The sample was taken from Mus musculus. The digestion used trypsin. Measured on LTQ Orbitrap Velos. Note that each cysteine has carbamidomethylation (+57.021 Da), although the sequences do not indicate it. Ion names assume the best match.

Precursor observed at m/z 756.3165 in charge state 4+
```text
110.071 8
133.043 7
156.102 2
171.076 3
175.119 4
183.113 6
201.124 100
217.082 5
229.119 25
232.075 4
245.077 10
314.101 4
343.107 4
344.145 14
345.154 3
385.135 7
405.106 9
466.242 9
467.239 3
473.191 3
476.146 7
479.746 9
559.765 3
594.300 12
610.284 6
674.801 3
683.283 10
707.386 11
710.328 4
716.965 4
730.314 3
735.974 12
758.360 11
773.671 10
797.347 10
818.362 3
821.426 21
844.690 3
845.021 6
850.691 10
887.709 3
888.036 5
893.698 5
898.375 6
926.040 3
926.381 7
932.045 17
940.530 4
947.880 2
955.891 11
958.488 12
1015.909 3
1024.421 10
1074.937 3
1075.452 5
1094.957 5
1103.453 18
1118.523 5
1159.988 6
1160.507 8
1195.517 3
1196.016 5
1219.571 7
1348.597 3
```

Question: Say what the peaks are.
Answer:
175.119  y1 +R
466.242  y4 +GSF
594.300  y5 +Q
707.386  y6 +I
821.426  y7 +N
958.488  y8 +H
479.746  y8++
1118.523  y9 +C
559.765  y9++
1219.571  y10 +T
610.284  y10++
1348.597  y11 +E
674.801  y11++
710.328  y12++ +A
818.362  y14++ +SE
898.375  y15++ +C
955.891  y16++ +N(deam)
1024.421  y17++ +H
683.283  y17+++
1074.937  y18++ +T
716.965  y18+++
1103.453  y19++ +G
735.974  y19+++
1159.988  y20++ +L
773.671  y20+++
1195.517  y21++ +A
797.347  y21+++
850.691  y22+++ +C
893.698  y23+++ +E
932.045  y24+++ +D
229.119  b2 +DL
344.145  b3 +D
473.191  b4 +E
1015.909  y17-NH3++
201.124  a2
217.082  internal SE
232.075  internal CA
245.077  internal DE
405.106  internal DEC
476.146  internal DECA
110.071  Imm-H
133.043  Imm-C(cam)
1196.016  y21++ isotope

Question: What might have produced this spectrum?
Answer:
1. DLDECALGTHN(deam)CSEAETCHNIQGSFR - 99%